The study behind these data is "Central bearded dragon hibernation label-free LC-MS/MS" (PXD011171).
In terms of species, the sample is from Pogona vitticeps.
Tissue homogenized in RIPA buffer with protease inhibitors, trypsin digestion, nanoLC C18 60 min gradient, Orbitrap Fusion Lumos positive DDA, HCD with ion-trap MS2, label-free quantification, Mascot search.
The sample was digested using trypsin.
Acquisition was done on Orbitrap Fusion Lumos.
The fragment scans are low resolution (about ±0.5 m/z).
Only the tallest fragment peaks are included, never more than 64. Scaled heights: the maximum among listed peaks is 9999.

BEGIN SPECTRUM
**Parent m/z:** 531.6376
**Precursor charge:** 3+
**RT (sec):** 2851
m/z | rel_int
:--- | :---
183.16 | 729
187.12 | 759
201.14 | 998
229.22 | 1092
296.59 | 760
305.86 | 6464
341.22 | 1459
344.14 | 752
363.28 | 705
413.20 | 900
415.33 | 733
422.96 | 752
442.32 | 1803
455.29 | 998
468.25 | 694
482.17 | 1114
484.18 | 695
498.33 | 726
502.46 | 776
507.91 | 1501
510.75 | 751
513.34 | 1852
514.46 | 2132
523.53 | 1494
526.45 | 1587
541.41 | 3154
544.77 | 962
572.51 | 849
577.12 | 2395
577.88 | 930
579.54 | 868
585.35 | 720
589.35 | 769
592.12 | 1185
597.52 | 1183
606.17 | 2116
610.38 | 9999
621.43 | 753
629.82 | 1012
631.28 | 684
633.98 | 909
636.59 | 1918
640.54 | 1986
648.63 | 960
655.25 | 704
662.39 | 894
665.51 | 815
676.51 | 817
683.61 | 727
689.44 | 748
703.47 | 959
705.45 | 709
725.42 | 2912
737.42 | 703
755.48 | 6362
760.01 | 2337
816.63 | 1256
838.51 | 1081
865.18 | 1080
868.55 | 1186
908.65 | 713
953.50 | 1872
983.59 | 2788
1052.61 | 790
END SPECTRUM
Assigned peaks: {"187.12": "y2-NH3", "305.86": "y6++", "341.22": "y3", "363.28": "y7++", "442.32": "b4 or y4", "468.25": "y9-H2O++", "513.34": "y5", "541.41": "b5", "610.38": "y6", "640.54": "b6", "676.51": "y13++", "725.42": "y7", "737.42": "b7-H2O", "755.48": "b7", "838.51": "y8", "868.55": "b8", "953.50": "y9", "983.59": "b9", "1052.61": "y10"}
Peptide call: KLVTVVDLDPATHGK (99%)
Modified residues: none
Calculated monoisotopic mass: 1591.8934 Da
Precursor mass error: -1.5 ppm
Share of listed intensity explained: 50%
Cleavages seen: 8 of 14
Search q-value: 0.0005
Protein match: Complement C3 (C3, A0ABM5FQH8)
Protein's organism: Pogona vitticeps
Order not shown by the fragments: K1-L2, V3-V5, A11-T12, H13-K15